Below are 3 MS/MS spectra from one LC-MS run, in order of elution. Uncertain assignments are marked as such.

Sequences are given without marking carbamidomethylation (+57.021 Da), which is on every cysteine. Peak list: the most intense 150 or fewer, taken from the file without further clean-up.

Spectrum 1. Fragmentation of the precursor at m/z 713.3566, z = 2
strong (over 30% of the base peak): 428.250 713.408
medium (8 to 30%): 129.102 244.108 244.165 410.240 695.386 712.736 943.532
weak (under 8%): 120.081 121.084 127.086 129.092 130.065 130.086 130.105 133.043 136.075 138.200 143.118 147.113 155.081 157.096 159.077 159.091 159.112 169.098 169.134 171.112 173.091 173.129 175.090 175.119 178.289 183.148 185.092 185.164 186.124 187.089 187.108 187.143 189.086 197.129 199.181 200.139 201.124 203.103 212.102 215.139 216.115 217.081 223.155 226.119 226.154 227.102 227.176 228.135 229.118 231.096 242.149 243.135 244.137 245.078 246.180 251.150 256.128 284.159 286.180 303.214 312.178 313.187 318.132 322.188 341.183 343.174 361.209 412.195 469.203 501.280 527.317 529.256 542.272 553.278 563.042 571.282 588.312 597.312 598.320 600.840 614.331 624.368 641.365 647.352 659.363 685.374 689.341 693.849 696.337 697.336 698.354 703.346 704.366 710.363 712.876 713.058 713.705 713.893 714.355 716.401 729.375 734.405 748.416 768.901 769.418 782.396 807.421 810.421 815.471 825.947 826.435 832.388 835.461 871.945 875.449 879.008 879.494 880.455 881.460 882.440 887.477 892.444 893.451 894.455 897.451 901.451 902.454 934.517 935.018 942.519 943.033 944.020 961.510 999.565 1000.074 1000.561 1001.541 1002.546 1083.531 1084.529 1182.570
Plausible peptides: {"GWVWSLAAQDHR": "90%"}
Identified fragments: 159.091 -> immonium W, 175.119 -> y1+, 216.115 -> a2+, 244.108 -> b2+, 312.178 -> y2+, 343.174 -> b3+, 529.256 -> b4+, 542.272 -> y9++, 729.375 -> b6+, 782.396 -> b7-H2O+, 810.421 -> y7+, 897.451 -> y8+, 1083.531 -> y9+, 1084.529 -> y9+ isotope

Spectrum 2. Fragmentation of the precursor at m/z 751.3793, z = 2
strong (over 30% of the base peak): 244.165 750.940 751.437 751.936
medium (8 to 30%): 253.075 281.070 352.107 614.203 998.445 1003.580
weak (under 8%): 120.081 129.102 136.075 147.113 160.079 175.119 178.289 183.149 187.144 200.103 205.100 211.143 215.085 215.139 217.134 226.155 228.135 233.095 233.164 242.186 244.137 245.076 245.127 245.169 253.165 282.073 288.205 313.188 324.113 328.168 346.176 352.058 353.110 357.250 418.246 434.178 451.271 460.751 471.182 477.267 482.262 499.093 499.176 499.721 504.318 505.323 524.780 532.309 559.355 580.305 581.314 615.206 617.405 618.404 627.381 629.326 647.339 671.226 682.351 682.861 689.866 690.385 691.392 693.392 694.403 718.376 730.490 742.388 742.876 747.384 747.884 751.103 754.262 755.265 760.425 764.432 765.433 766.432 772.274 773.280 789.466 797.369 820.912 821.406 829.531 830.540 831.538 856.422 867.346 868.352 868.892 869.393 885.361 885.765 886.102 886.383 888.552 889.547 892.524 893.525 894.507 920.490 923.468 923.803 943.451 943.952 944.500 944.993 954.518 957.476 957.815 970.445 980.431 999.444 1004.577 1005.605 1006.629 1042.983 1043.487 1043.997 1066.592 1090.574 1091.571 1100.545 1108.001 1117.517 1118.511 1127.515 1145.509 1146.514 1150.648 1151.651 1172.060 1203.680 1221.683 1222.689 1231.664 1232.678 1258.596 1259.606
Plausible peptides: {"KATDTDPSQVSQPK": "60%"}
Identified fragments: 129.102 -> y1-H2O+, 147.113 -> y1+, 226.155 -> y2-H2O+, 244.165 -> y2+, 245.169 -> y2+ isotope, 742.876 -> precursor-NH3++, 1043.487 -> b10+, 1258.596 -> b12+, 1259.606 -> b12+ isotope

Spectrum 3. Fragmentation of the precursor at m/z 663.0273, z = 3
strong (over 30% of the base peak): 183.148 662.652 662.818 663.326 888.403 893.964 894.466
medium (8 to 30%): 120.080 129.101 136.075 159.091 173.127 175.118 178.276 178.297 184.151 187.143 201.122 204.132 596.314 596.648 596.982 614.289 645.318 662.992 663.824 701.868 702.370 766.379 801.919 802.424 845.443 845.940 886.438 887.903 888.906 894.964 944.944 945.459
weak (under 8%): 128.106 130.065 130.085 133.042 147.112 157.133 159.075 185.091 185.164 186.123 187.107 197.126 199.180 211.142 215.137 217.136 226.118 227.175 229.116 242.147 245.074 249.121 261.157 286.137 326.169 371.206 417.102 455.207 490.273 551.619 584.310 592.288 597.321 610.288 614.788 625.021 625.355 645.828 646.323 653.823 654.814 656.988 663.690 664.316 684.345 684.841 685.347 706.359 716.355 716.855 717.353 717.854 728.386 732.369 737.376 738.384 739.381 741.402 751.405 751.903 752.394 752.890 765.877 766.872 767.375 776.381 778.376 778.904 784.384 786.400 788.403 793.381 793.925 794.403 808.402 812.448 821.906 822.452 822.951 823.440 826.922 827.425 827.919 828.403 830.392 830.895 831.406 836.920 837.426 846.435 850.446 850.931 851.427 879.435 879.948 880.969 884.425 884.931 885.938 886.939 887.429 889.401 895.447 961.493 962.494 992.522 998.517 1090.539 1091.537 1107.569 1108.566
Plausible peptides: {"VTPSTVLLQVLEDTCRR": "90%"}
Identified fragments: 133.042 -> immonium C(cam), 173.127 -> a2+, 175.118 -> y1+, 201.122 -> b2+, 592.288 -> y4+, 596.314 -> y15+++, 596.648 -> y15+++ isotope, 596.982 -> y15+++ 2nd isotope, 597.321 -> y15+++ 3rd isotope, 645.318 -> y10++, 701.868 -> y11++, 702.370 -> y11++ isotope, 751.405 -> y12++, 751.903 -> y12++ isotope, 801.919 -> y13++, 802.424 -> y13++ isotope, 836.920 -> y14-NH3++, 837.426 -> y14-NH3++ isotope, 845.443 -> y14++, 845.940 -> y14++ isotope, 846.435 -> y14++ 2nd isotope, 893.964 -> y15++, 894.466 -> y15++ isotope, 894.964 -> y15++ 2nd isotope

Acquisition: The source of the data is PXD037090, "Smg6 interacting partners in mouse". The sample analysed here came from Mus musculus. The study asks how the NMD endonuclease SMG6 acts in male germ cells and whether it links to the chromatoid body and the piRNA pathway. Testis lysates from adult mice were immunoprecipitated with anti-SMG6, anti-SMG7 or rabbit IgG control, and the bound proteins were identified by mass spectrometry. Sample conditions: material: chromatoid body from testis; genotype: Smg6 germ-cell conditional knockout (Ngn3-Cre); extract: DDX4 immunoprecipitation (chromatoid body isolation). Peptides were produced with trypsin as the protease. Fragmentation: HCD; instrument: LTQ Orbitrap Elite.